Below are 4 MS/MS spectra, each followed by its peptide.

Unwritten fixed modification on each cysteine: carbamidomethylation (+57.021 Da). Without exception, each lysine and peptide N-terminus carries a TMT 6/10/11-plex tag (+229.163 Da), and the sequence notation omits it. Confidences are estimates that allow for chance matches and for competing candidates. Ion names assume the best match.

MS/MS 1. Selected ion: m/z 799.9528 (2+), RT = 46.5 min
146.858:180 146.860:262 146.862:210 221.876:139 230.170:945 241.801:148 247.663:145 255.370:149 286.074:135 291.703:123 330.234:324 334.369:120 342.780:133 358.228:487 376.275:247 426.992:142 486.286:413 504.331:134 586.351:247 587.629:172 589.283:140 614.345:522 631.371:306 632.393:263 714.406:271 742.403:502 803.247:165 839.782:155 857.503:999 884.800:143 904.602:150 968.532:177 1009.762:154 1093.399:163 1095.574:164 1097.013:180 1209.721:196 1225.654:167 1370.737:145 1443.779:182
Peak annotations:
230.170,whole tag
330.234,a1
358.228,b1
376.275,y1
486.286,b2
504.331,y2
586.351,a3
614.345,b3
632.393,y3
714.406,a4
742.403,b4
857.503,y5
968.532,y6-17
1095.574,b7
Candidate: QQQQPQQQK (99%)

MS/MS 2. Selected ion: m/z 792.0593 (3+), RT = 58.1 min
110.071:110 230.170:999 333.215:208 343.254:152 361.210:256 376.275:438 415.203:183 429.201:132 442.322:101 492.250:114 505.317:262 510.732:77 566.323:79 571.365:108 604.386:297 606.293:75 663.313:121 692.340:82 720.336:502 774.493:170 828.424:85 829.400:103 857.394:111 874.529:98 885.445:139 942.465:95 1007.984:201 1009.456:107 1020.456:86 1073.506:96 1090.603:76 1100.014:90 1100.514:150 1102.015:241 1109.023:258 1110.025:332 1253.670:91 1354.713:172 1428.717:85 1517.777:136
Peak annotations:
110.071,H immonium
230.170,whole tag
333.215,a1
361.210,b1
376.275,y1
429.201,b6(2+)
492.250,b2
505.317,y2
510.732,b7(2+)
604.386,y3
606.293,b3
663.313,b4
692.340,a5
720.336,b5
829.400,a6
857.394,b6
874.529,y5
1020.456,b7
1090.603,y7
1253.670,y8
1354.713,y9
1517.777,y10
Candidate: MMNGGHYTYSENRVEK (99%)

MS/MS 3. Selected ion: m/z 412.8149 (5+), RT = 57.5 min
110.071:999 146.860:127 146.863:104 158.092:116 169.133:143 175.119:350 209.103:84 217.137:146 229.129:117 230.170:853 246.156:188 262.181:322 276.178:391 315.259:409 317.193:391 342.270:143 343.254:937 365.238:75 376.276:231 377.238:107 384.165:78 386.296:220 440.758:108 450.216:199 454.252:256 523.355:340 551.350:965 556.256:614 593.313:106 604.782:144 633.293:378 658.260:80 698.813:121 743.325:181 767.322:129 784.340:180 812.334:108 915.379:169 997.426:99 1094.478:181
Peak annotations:
110.071,H immonium
158.092,y1-17
175.119,y1
209.103,internal AH
229.129,y2-17
230.170,whole tag
246.156,y2
276.178,b3(2+)
315.259,a1
317.193,y3
343.254,b1
386.296,a2
450.216,y7(2+)
454.252,y4
523.355,a3
551.350,b3
556.256,y9(2+)
604.782,y10(2+)
633.293,y11(2+)
658.260,internal PDRCE
698.813,y12(2+)
743.325,y6
997.426,y8-17
1094.478,y9-17
Candidate: IAHIMGPPDRCEHAAR (99%)

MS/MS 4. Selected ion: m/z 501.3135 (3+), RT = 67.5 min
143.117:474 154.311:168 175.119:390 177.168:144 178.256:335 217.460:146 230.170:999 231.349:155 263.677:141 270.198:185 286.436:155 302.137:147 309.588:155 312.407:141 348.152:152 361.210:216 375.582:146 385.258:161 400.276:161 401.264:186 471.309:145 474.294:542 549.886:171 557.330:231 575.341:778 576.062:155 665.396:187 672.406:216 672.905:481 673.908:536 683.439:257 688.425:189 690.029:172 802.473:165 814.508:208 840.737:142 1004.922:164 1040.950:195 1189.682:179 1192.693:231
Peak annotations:
175.119,y1
230.170,whole tag
361.210,b1
474.294,b2
557.330,b3-18
575.341,b3
683.439,y4-17
688.425,b4
802.473,b5
814.508,y5
Candidate: MLTINPAKR (90%)

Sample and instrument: Organisms in this study: Homo sapiens and Bos taurus. The sample: strain: MM.1S; material: cells. Enzymatic digestion was performed using trypsin. Fragmentation by HCD; spectra measured on Orbitrap Fusion Lumos.